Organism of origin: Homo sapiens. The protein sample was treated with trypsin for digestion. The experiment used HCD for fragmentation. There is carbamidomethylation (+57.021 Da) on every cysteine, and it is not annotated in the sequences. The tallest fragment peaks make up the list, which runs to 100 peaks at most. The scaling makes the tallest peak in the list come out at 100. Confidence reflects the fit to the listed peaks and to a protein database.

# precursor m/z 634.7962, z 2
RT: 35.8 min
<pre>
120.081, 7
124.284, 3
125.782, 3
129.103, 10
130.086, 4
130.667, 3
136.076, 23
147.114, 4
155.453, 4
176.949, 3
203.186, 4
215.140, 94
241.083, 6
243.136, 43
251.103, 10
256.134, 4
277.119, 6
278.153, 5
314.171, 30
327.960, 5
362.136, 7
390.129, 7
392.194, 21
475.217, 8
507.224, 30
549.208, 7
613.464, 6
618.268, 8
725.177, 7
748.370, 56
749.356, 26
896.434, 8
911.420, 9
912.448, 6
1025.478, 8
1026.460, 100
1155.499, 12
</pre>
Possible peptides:
- LEN(deam)YIQDNMK (high, 95%)
Calculated monoisotopic mass: 1267.5755 Da
Explained intensity: 69%
Taxon: Homo sapiens
Neutral mass: 1267.578 Da
Order taken from the database: I5-Q6
Fragment assignments: 129.103 -> y1-H2O, 130.086 -> y1-NH3, 136.076 -> Y immonium, 147.114 -> y1, 215.140 -> a2, 243.136 -> b2, 278.153 -> y2, 392.194 -> y3, 507.224 -> y4, 748.370 -> y6, 911.420 -> y7, 1026.460 -> y8, 1155.499 -> y9